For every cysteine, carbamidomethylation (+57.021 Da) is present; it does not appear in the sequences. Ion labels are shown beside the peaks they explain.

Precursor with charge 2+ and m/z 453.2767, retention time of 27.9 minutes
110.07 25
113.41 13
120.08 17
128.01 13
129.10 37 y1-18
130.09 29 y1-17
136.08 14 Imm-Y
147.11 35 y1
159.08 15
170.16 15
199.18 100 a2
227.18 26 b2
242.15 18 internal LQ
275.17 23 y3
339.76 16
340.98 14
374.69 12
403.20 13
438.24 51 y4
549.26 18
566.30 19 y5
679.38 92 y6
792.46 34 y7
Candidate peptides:
#1 LLLQYGAK: very high, 99%
Modified residues: none | Formula: C43H72N10O11 | Theoretical neutral mass: 904.5382 Da | Mass error: +0.7 ppm | Precursor neutral mass: 904.539 Da

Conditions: Recorded for this sample: organism: Plasmodium falciparum. Digestion enzyme: trypsin. The fragmentation method was HCD.